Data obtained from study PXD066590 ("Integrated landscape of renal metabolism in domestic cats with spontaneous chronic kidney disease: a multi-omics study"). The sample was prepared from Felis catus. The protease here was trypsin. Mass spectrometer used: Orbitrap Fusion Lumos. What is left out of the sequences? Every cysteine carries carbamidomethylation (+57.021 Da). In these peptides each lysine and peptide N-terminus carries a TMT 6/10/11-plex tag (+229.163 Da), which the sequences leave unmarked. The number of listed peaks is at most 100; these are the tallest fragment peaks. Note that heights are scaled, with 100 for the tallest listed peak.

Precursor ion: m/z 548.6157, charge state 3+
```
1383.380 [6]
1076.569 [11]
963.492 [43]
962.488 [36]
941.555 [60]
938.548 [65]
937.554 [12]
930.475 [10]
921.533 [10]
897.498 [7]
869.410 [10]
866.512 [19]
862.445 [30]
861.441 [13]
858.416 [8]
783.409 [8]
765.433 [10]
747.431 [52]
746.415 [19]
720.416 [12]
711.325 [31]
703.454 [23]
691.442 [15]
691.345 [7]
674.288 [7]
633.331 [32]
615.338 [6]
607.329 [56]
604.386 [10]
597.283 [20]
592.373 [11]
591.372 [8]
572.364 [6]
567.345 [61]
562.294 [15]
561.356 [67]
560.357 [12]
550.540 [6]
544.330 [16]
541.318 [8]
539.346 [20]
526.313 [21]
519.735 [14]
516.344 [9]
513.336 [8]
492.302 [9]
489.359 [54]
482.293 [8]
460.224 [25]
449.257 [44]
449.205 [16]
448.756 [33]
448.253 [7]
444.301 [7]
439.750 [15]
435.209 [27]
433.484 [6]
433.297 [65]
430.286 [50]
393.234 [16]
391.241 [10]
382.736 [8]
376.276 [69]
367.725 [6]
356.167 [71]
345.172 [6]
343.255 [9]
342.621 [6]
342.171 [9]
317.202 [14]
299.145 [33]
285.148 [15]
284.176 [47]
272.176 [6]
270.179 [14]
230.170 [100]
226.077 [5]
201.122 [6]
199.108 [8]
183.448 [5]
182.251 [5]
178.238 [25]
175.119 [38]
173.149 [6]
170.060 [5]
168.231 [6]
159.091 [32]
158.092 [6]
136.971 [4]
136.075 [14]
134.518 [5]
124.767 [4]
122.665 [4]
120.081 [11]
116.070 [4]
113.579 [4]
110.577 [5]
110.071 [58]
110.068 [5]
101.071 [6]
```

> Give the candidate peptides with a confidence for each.
DDHNWWQGK - very strong, 99%

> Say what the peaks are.
230.170 intact tag
356.167 b4(2+)
376.276 y1
561.356 y3
433.297 y2
110.071 H immonium
747.431 y4
299.145 b3(2+)
159.091 W immonium
711.325 b4
460.224 b2
597.283 b3
544.330 y3-NH3
449.205 b5(2+)
317.202 a1
101.071 Q immonium

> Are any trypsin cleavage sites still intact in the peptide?
No.